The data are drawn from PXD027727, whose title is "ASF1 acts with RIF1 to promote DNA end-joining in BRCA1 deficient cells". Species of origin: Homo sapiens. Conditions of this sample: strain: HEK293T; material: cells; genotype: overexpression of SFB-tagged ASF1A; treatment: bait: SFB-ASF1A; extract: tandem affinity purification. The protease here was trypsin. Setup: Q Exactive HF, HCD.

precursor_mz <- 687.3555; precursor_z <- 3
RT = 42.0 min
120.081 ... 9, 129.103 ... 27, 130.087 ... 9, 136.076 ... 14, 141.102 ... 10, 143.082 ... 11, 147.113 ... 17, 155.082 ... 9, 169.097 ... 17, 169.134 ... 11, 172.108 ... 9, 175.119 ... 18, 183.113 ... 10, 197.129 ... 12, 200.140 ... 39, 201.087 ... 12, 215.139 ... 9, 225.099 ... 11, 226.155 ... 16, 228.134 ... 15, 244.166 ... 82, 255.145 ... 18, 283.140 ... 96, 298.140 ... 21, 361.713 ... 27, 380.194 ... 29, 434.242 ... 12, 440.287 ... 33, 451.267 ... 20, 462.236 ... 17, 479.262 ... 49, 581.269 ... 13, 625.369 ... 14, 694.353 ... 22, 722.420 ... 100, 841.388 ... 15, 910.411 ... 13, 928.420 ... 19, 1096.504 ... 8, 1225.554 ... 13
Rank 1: NLESHLM(ox)SPAEIPGQPVPK (high)
Modified residues: oxidation on M7
Mass error: +1.9 ppm
Bonds covered: 12 of 18
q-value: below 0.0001
Protein: Eukaryotic translation initiation factor 4E transporter (EIF4ENIF1, Q9NRA8)
Neutral mass: 2059.045 Da
Identified fragments: y1-H2O 129.103; y1-NH3 130.087; int(PA-CO) 141.102; y1 147.113; int(PG) 155.082; int(PA) 169.097; int(PV-CO) 169.134; int(PV) 197.129; a2 200.140; int(AE) 201.087; int(SH) 225.099; y2-H2O 226.155; b2 228.134; y2 244.166; int(PGQ) 283.140; int(PAE) 298.140; y7++ 361.713; int(PGQP) 380.194; y4 440.287; int(PGQPV) 479.262; b5 581.269; y6 625.369; b6 694.353; y7 722.420; b7 841.388; b8-H2O 910.411; b8 928.420; b10 1096.504; b11 1225.554